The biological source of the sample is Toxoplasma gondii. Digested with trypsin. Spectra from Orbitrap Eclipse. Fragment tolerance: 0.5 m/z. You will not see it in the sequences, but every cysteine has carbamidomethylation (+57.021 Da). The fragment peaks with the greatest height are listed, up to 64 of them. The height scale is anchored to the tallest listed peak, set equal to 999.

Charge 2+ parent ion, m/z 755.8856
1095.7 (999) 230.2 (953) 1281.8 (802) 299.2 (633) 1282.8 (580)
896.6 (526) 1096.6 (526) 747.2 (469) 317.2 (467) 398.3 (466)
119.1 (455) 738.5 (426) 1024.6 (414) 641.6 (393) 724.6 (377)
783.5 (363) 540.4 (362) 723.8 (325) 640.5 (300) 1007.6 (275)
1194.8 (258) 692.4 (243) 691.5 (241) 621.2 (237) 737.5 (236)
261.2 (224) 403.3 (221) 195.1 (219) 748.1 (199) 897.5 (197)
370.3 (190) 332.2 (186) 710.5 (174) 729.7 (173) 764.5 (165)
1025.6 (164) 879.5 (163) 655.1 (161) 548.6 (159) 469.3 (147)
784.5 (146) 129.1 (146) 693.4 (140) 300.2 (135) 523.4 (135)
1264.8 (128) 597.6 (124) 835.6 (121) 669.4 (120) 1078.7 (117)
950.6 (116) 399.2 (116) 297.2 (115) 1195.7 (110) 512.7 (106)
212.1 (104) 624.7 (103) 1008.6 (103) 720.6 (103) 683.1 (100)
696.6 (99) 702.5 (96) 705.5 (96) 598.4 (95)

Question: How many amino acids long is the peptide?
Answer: Peptide length = 14 residues.

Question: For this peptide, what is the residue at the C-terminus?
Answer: K (lysine).

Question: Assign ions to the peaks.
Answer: y2 +NK (261.2) | y3 +A (332.2) | y4 +A (403.3) | y5 +H (540.4) | y6 +E (669.4) | y7 +N (783.5) | y8 +L (896.6) | y9 +Q (1024.6) | y10 +A (1095.7) | y10++ (548.6) | y11 +V (1194.8) | y12 +S (1281.8) | y12++ (641.6) | y13++ +Q (705.5) | b2 +TQ (230.2) | b3 +S (317.2) | b13++ (683.1) | y1-H2O (129.1) | y5-NH3 (523.4) | y9-NH3 (1007.6) | y10-NH3 (1078.7) | b3-H2O (299.2) | b4-H2O (398.3) | b5-H2O (469.3) | b7-H2O (710.5) | p-H2O++ (747.2) | y7 isotope (784.5) | y8 isotope (897.5) | y9-NH3 isotope (1008.6) | y9 isotope (1025.6) | y10 isotope (1096.6) | y11 isotope (1195.7) | y12 isotope (1282.8)

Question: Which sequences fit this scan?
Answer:
1. TQSVAQLNEHAANK: 99%

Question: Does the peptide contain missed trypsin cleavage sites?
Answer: Zero missed sites.

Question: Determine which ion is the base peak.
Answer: For m/z 1095.7, the assignment is y10: the last 10 residues (AQLNEHAANK), charge 1+.

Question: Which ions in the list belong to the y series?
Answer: y2, y3, y4, y5, y6, y7, y8, y9, y10, y11, y12 and y13.